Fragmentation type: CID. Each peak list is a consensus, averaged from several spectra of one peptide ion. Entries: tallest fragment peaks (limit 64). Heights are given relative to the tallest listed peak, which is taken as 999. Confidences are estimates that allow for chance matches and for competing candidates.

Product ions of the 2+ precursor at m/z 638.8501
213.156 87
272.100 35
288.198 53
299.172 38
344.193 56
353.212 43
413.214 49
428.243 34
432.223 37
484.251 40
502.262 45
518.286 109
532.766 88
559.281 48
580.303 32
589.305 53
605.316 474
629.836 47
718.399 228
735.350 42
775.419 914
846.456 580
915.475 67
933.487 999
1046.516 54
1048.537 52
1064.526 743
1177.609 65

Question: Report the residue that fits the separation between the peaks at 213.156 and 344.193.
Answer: Spacing 131.037 -> methionine (M), residue mass 131.040.

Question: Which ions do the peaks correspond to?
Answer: 288.198 is y2, 518.286 is y4, 605.316 is y5, 718.399 is y6, 775.419 is y7, 846.456 is y8, 933.487 is y9, 1064.526 is y10, 532.766 is y10^2, 1177.609 is y11, 589.305 is y11^2, 213.156 is b2, 344.193 is b3, 502.262 is b5, 559.281 is b6, 915.475 is y9-H2O, 1046.516 is y10-H2O, 580.303 is y11-H2O^2, 413.214 is b4-H2O, 484.251 is b5-H2O, 629.836 is parent-H2O^2

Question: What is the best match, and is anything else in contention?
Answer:
- VLMSAGLSTELR 0.99